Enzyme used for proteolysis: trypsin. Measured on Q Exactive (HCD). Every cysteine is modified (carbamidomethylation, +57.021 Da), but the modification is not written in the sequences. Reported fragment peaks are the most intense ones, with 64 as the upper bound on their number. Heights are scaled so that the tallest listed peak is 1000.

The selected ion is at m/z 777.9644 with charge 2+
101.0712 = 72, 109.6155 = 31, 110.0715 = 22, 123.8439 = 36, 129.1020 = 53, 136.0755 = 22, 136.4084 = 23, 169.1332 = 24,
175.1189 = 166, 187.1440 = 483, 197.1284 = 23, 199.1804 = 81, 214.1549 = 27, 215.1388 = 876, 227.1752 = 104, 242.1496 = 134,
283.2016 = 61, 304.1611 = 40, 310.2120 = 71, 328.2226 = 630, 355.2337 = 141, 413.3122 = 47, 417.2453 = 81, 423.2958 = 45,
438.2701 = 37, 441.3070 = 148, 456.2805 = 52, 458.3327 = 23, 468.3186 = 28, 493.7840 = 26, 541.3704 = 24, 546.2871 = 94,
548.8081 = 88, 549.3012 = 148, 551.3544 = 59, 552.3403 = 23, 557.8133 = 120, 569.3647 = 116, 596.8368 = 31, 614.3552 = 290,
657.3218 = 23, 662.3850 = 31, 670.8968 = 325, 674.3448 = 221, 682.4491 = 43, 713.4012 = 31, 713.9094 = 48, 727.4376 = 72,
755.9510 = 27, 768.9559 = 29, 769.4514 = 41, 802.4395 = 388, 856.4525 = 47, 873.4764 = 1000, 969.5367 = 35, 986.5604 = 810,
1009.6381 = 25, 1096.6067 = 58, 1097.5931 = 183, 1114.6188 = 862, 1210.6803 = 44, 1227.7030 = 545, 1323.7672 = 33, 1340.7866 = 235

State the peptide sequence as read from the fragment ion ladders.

The precursor at m/z 777.9644, charge 2+, has a neutral mass of 1553.914 Da.

y series, read from the C-terminus, starting from water plus a proton (19.018):
y1 175.1189: +156.1011 = R
y2 304.1611: +129.0422 = E
y3 417.2453: +113.0842 = L/I
y4 546.2871: +129.0418 = E
y5 674.3448: +128.0577 = Q
y6 802.4395: +128.0947 = K
y7 873.4764: +71.0369 = A
y8 986.5604: +113.0840 = L/I
y9 1114.6188: +128.0584 = Q
y10 1227.7030: +113.0842 = L/I
y11 1340.7866: +113.0836 = L/I
Whole peptide (MH+) minus the last y ion: 214.13 = perhaps L/I + T (order unknown)

b series (read from the N-terminus; start 1.007, a proton):
b2 215.1388: +214.1315 = perhaps L/I + T (order unknown)
b3 328.2226: +113.0838 = L/I
b4 441.3070: +113.0844 = L/I
b5 569.3647: +128.0577 = Q
b6 682.4491: +113.0844 = L/I
b? 1009.6381: +327.1890 = residues not identified by this step

Putting the steps together: <214.1315>LLQLAKQELER. This is not a full sequence. L is written for L/I.

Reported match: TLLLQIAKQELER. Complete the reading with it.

214.1315 Da is TL, whose residues add up to 214.132.
Total: 1553.914 Da calculated, 1553.914 Da from the precursor.

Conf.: 99%
Labelled peaks: Imm-Q (101.0712), y1+ (175.1189), a2+ (187.1440), b2-H2O+ (197.1284), internal-LL-CO (199.1804), internal-LQ-CO (214.1549), b2+ (215.1388), internal-LL (227.1752), internal-LQ (242.1496), y2+ (304.1611), b3-H2O+ (310.2120), b3+ (328.2226), internal-LLQ (355.2337), a4+ (413.3122), y3+ (417.2453), b4-H2O+ (423.2958), b4+ (441.3070), internal-LLLQ (468.3186), y8++ (493.7840), a5+ (541.3704), y4+ (546.2871), y9-H2O++ (548.8081), y9-NH3++ (549.3012), b5-H2O+ (551.3544), b5-NH3+ (552.3403), y9++ (557.8133), b5+ (569.3647), y10++ (614.3552), y5-NH3+ (657.3218), y11-NH3++ (662.3850), y11++ (670.8968), y5+ (674.3448), b6+ (682.4491), y12++ (727.4376), precursor-H2O++ (768.9559), precursor-NH3++ (769.4514), y6+ (802.4395), y7-NH3+ (856.4525), y7+ (873.4764), y8-NH3+ (969.5367), y8+ (986.5604), b9+ (1009.6381), y9-H2O+ (1096.6067), y9-NH3+ (1097.5931), y9+ (1114.6188), y10-NH3+ (1210.6803), y10+ (1227.7030), y11-NH3+ (1323.7672), y11+ (1340.7866)